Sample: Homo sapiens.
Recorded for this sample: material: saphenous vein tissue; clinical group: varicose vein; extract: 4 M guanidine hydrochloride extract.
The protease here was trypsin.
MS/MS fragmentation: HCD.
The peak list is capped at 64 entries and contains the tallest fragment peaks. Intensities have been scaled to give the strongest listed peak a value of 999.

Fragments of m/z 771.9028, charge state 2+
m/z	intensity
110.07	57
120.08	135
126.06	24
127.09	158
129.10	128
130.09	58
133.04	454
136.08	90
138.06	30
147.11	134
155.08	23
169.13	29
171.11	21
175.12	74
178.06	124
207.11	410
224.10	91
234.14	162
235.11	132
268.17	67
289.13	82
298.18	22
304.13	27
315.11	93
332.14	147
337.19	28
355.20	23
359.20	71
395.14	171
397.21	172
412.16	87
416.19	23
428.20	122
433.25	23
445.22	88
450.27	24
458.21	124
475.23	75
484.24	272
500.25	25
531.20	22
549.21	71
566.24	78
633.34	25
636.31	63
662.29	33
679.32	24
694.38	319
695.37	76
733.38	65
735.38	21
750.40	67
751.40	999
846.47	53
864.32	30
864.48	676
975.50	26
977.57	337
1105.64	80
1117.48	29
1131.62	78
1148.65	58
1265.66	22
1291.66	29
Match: [Carbamyl]-SFC[Carbamidomethyl]KILGPLSYSK (confidence 0.50) / SFC[Carbamidomethyl]K[Carbamyl]ILGPLSYSK (confidence 0.45)
Protein match: Lumican (LUM, P51884)
Position in protein: 293-305
Species: Homo sapiens
Identified fragments (top candidate): [(147.11, "y1"), (234.14, "y2"), (397.21, "y3"), (484.24, "y4"), (694.38, "y6"), (751.40, "y7"), (864.48, "y8"), (977.57, "y9"), (566.24, "b4"), (679.32, "b5"), (129.10, "y1-H2O"), (130.09, "y1-NH3"), (846.47, "y8-H2O"), (549.21, "b4-NH3"), (662.29, "b5-NH3"), (127.09, "int(GP-CO)"), (155.08, "int(GP)"), (171.11, "int(LG)"), (268.17, "int(LGP)"), (289.13, "int(C[Carbamidomethyl]K)"), (298.18, "int(PLS)"), (355.20, "int(GPLS)"), (120.08, "imm. F"), (133.04, "imm. C(cam)"), (136.08, "imm. Y")]